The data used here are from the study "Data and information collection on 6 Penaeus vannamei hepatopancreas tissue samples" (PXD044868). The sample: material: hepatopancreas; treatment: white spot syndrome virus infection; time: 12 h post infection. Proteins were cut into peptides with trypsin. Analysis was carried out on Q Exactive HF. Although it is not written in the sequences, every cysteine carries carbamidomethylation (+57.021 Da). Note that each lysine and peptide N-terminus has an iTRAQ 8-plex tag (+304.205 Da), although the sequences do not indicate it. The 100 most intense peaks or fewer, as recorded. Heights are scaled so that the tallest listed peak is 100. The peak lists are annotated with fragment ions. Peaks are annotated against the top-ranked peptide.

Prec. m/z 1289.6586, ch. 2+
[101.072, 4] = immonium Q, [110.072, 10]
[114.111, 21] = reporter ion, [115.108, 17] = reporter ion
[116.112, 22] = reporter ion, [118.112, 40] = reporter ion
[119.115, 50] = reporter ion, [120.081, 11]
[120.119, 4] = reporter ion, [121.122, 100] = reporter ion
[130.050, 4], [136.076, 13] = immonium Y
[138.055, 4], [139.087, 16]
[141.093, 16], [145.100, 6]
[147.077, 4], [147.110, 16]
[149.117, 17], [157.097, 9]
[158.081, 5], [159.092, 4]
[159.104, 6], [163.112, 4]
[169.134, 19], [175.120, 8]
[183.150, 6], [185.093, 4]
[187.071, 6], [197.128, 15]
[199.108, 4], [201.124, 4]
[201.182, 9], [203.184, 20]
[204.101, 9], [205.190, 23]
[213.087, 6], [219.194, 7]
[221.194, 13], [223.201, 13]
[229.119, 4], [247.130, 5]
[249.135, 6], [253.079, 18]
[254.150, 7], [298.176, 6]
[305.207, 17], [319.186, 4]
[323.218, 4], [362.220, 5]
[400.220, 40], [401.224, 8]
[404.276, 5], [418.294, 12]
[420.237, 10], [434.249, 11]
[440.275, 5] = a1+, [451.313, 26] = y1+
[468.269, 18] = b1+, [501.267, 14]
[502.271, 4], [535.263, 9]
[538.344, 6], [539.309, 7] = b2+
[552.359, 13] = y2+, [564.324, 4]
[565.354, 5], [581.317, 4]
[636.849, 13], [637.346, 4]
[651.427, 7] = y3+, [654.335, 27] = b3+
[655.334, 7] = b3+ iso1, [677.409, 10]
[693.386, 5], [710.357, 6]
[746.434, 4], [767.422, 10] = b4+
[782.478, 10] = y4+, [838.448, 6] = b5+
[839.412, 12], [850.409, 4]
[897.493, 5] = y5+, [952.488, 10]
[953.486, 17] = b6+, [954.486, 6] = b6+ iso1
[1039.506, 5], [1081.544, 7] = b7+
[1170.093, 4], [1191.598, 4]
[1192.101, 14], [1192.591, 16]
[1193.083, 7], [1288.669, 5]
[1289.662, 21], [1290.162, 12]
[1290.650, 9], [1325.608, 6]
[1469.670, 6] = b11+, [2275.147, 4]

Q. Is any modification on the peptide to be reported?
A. Negative.

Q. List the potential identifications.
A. YADIADQSADDLVDMVTK (0.99)

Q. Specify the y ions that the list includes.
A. y1, y2, y3, y4 and y5.

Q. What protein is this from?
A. Spz1 (G5CJW3), residues 92 to 109.